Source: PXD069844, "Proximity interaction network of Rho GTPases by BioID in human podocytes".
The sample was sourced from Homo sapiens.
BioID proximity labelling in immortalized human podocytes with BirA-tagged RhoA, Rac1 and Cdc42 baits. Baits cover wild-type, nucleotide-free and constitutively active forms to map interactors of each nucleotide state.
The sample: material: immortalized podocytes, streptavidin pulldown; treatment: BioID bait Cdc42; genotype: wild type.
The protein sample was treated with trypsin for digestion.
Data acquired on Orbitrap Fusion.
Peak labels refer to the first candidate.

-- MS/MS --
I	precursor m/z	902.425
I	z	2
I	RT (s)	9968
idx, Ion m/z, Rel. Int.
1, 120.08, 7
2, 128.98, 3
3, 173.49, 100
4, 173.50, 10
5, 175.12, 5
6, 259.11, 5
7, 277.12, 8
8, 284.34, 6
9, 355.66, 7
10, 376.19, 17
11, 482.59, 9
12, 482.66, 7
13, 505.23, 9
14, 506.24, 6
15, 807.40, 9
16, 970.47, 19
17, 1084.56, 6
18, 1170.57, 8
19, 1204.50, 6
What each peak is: 120.08 (imm(F)) | 175.12 (y1) | 259.11 (b2-H2O) | 277.12 (b2) | 376.19 (b3) | 505.23 (b4) | 807.40 (y6) | 970.47 (y7) | 1170.57 (y9)
Peptide call: [Formyl]-TFVEESIYNEFLER
Estimated confidence: good
Modified residues: formylation on the N-terminus; Formula: C82H118N18O28; Calculated mass: 1802.8363 Da; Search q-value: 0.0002; From protein: Aldehyde dehydrogenase X, mitochondrial (ALDH1B1, P30837); Protein's organism: Homo sapiens